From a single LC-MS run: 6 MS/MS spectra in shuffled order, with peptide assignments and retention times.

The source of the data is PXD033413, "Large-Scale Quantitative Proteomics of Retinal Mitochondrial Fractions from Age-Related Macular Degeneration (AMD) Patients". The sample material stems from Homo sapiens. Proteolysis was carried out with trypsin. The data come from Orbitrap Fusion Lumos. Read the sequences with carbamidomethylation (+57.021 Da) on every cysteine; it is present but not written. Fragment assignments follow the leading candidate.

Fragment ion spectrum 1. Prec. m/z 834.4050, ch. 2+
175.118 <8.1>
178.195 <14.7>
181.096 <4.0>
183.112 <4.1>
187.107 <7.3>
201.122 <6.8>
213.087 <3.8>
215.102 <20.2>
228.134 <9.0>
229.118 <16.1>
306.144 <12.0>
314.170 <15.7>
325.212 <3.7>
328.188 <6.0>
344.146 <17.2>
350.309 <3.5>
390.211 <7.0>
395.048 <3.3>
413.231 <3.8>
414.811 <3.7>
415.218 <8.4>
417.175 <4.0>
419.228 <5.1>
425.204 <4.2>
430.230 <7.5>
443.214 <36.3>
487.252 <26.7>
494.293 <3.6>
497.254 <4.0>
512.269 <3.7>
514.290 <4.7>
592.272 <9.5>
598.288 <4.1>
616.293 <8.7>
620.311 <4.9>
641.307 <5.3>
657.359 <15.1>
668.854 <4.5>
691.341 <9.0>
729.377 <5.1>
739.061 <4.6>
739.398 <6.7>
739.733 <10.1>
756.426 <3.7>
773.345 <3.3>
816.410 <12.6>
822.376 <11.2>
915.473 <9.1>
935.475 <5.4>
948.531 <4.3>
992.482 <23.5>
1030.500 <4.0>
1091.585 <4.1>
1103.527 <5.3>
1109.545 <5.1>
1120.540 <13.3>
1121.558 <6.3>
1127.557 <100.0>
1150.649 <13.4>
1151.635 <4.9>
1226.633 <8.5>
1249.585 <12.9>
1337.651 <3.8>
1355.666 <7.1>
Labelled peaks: y9 at 992.482 | y10 at 1120.540 | y11 at 1249.585 | b3 at 306.144 | y7 at 822.376 | y5 at 592.272 | y6 at 691.341 | y11-H2O++ at 616.293 | y1 at 175.118 | y3 at 390.211 | y10-NH3 at 1103.527 | b4 at 419.228
Best hit: TGFLEQGLMVSDTNR [very strong]
Looks chimeric with: VDVEVPDVSLEGPEGK, charge 2, m/z 834.92; its peaks: b2 at 215.102 | b3 at 314.170 | y4 at 430.230 | b4 at 443.214 | y5 at 487.252 | y7 at 729.377 | y8 at 816.410 | y9 at 915.473 | y10 at 1030.500 | y11 at 1127.557 | y12 at 1226.633 | y13 at 1355.666
RT (min): 88.8

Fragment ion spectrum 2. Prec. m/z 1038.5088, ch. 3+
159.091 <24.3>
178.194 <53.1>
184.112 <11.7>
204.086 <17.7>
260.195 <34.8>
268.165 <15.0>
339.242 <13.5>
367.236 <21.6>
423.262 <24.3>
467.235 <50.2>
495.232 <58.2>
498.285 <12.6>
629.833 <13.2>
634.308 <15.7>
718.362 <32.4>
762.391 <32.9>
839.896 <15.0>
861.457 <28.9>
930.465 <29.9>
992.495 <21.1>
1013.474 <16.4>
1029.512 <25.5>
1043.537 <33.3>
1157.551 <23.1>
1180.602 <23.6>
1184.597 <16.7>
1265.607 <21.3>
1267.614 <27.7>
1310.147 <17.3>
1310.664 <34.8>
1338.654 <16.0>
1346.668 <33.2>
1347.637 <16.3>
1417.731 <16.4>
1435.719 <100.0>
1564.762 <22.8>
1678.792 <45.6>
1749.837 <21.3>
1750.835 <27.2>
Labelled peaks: b13 at 1435.719 | b4 at 495.232 | a4 at 467.235 | b15 at 1678.792 | y2 at 260.195 | y9 at 1043.537 | b12-H2O at 1346.668 | b7 at 762.391 | b13++ at 718.362 | y8 at 930.465 | b8 at 861.457 | y11 at 1267.614 | y16 isotope at 1750.835 | y3 at 423.262 | imm W at 159.091 | y10 at 1180.602 | y14 at 1564.762 | internal-PAVV at 367.236 | b11 at 1265.607 | y16 at 1749.837 | b9 at 992.495 | y24++ at 1310.147 | b13-H2O at 1417.731 | b12-NH3 at 1347.637 | y12 at 1338.654 | y11++ at 634.308 | internal-PAV at 268.165 | b15++ at 839.896
Best hit: DKNHPAVVMWSVANEPASHLESAGYYLK [very strong]
RT (min): 96.5

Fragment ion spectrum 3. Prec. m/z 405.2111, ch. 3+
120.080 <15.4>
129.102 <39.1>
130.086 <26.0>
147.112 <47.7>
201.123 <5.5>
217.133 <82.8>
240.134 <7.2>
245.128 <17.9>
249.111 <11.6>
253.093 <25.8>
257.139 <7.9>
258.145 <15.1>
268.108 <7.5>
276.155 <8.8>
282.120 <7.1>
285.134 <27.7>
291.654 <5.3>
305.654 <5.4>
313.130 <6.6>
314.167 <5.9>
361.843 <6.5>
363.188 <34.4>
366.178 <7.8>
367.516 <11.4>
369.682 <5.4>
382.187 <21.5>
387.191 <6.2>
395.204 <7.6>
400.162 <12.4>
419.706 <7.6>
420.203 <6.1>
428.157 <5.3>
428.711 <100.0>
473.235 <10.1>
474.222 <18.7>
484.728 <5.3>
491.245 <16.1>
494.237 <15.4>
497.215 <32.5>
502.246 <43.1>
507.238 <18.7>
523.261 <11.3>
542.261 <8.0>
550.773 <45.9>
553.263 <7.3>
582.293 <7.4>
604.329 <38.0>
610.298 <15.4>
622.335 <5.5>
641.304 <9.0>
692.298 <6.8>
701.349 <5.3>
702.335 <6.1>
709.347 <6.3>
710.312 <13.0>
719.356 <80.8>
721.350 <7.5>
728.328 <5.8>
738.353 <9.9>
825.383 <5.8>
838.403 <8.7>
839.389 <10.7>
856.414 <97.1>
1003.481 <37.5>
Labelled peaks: y7++ at 428.711 | y7 at 856.414 | internal-PF-CO at 217.133 | y6 at 719.356 | y1 at 147.112 | y9++ at 550.773 | y8++ at 502.246 | y1-H2O at 129.102 | y5 at 604.329 | y8 at 1003.481 | y3 at 363.188 | internal-PFHD at 497.215 | internal-FH at 285.134 | y1-NH3 at 130.086 | internal-HD at 253.093 | internal-PFH at 382.187 | y4-NH3 at 474.222 | internal-PF at 245.128 | y4 at 491.245 | imm F at 120.080 | b5 at 610.298 | internal-HDLQ at 494.237 | y2-H2O at 258.145 | internal-FHD at 400.162 | y9+++ at 367.516 | y7-NH3 at 839.389 | y4-H2O at 473.235 | internal-PFHDLQ at 738.353 | y2 at 276.155 | y7-H2O at 838.403 | y9-NH3++ at 542.261 | internal-FH-CO at 257.139 | internal-HDL at 366.178 | y7-H2O++ at 419.706 | y6-NH3 at 702.335 | b5++ at 305.654 | y6-H2O at 701.349
Best hit: IPFHDLQSEK [very strong]
RT (min): 34.9

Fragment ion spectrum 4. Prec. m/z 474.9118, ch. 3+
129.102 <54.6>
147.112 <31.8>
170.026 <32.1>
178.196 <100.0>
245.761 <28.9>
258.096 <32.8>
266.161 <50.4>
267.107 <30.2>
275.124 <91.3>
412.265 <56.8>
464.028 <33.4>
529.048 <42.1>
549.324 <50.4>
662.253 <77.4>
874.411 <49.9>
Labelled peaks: b2 at 275.124 | b5 at 662.253 | y3 at 412.265 | y1-H2O at 129.102 | y4 at 549.324 | internal-HK at 266.161 | b7 at 874.411 | y1 at 147.112 | b4++ at 267.107
Best hit: HHEEEIVHHKK [very strong]
RT (min): 18.0

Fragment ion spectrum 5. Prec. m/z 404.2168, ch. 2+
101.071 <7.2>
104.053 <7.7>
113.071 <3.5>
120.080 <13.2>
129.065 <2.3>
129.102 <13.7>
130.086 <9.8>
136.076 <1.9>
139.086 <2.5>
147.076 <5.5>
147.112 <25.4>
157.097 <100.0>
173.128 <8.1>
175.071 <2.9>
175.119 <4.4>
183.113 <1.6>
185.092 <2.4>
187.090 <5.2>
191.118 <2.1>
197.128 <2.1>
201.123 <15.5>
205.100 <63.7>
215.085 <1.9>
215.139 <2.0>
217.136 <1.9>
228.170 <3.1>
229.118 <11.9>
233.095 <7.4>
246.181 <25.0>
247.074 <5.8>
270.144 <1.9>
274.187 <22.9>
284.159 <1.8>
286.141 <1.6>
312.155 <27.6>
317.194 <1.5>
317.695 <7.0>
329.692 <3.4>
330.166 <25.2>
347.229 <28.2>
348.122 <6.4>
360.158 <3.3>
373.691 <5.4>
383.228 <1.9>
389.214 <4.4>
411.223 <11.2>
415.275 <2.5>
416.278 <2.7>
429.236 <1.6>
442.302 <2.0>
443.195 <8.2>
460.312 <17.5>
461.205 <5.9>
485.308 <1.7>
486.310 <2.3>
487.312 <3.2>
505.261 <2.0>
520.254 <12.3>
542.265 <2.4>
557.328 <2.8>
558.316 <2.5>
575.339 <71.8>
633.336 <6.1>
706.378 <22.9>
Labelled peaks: y5 at 575.339 | a2 at 205.100 | y3 at 347.229 | internal-DIT-H2O at 312.155 | y1 at 147.112 | internal-DIT at 330.166 | y2 at 246.181 | y6 at 706.378 | y4 at 460.312 | internal-TV at 201.123 | y1-H2O at 129.102 | internal-DI at 229.118 | y1-NH3 at 130.086 | b4-H2O at 443.195 | internal-TV-CO at 173.128 | imm M at 104.053 | b2 at 233.095 | b3 at 348.122 | b4 at 461.205 | internal-MD at 247.074 | internal-MDI at 360.158 | y2-H2O at 228.170 | y5-H2O at 557.328 | y5-NH3 at 558.316 | internal-IT-H2O at 197.128 | internal-IT at 215.139 | y4-H2O at 442.302 | b2-H2O at 215.085 | internal-TV-H2O at 183.113 | internal-DITV at 429.236
Best hit: TMDITVK [very strong]
RT (min): 35.7

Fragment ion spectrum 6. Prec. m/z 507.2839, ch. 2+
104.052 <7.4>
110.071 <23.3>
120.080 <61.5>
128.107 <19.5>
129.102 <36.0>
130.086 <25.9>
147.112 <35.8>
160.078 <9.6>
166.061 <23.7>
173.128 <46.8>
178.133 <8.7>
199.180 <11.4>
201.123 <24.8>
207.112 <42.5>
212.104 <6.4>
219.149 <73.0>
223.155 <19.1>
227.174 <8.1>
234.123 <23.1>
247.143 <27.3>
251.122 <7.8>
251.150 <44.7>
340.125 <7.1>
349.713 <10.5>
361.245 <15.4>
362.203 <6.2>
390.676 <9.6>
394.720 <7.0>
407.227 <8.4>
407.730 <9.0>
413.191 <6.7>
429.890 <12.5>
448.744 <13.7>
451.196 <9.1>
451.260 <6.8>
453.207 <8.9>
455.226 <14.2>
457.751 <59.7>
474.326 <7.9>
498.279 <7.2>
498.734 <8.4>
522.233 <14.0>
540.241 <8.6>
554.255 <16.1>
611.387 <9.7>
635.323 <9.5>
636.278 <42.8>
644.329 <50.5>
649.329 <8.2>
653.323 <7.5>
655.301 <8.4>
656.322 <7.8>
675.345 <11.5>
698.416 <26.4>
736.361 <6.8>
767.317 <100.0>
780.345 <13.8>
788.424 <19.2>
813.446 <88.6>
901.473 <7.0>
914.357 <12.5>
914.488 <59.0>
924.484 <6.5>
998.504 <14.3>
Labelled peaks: y7 at 813.446 | y8++ at 457.751 | y8 at 914.488 | a2 at 173.128 | y1-H2O at 129.102 | y1 at 147.112 | y6 at 698.416 | y1-NH3 at 130.086 | b2 at 201.123 | imm H at 110.071 | y3 at 361.245 | b5-H2O at 522.233 | y8-H2O++ at 448.744 | y6++ at 349.713 | y5 at 611.387 | internal-DSHI at 453.207 | b5 at 540.241 | y7++ at 407.227 | y4 at 474.326 | b6 at 653.323 | precursor-H2O++ at 498.279 | internal-DSH at 340.125 | b7-H2O at 736.361
Best hit: VTDSHITLK [very strong]
RT (min): 26.1